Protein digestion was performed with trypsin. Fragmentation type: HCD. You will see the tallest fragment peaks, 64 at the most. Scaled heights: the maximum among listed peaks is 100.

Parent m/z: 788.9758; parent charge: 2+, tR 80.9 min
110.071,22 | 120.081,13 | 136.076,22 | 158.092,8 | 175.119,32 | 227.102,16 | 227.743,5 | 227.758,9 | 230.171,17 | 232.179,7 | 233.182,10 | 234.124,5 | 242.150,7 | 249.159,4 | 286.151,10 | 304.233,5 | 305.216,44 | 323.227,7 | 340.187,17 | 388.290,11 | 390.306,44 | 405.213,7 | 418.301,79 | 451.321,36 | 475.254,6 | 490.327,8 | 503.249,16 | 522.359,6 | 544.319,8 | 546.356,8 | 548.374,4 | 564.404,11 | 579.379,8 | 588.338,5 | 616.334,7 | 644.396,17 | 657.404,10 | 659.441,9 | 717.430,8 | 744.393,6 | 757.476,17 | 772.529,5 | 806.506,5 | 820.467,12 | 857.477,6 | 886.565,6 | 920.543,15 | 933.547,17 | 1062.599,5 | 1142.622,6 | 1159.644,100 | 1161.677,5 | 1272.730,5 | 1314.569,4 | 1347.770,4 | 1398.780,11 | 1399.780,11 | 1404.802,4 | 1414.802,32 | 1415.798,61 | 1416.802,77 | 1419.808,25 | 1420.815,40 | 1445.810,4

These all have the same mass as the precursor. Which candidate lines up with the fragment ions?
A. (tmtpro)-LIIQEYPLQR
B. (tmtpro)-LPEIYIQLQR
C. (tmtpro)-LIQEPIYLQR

(tmtpro)-LPEIYIQLQR, candidate B. The number of matched b and y ions is 5 for A, 12 for B and 5 for C.

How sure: 99%
Peak annotations:
136.076  imm. Y
158.092  y1-NH3
175.119  y1
286.151  y2-NH3
305.216  intact tag
340.187  int PEI
390.306  a1
405.213  int YIQ
418.301  b1
503.249  int PEIY
544.319  y4
616.334  int PEIYI
644.396  b3
657.404  y5
744.393  int PEIYIQ
757.476  b4
820.467  y6
920.543  b5
933.547  y7
1062.599  y8
1142.622  y9-NH3
1159.644  y9
1161.677  b7